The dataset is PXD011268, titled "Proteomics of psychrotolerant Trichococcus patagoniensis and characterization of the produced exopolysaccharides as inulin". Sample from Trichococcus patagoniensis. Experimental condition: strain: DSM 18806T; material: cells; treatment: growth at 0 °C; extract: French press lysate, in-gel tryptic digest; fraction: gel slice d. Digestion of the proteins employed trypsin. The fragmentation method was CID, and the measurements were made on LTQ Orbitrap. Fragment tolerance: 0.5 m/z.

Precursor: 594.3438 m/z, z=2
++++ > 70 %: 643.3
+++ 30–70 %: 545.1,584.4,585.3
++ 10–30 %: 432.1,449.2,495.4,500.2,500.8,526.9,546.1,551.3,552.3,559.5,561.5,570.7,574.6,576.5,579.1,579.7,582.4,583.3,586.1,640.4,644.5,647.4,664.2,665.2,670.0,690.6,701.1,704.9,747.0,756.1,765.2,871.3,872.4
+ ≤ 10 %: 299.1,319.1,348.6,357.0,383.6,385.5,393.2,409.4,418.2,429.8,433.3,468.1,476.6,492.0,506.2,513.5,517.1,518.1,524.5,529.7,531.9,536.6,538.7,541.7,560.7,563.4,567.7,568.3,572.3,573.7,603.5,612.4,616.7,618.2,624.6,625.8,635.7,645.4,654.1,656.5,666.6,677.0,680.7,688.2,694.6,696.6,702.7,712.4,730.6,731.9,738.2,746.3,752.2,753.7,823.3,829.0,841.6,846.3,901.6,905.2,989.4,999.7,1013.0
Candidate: STKDIPKATAR
Certainty: secure
Runners-up: none
Elemental formula: C50H90N16O17
Calculated monoisotopic mass: 1186.6670 Da
Bond coverage: 5 of 10
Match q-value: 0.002
Observed mass: 1186.673 Da
Fragment assignments:
299.1  b(3)-H2O
418.2  y(4)
432.1  b(4)
433.3  b(4) 13C
500.2  y(9)²⁺
545.1  b(5)
585.3  precursor-H2O²⁺
643.3  y(6)
738.2  y(7)-H2O
752.2  b(7)-H2O
823.3  b(8)-H2O
871.3  y(8)
872.4  y(8) 13C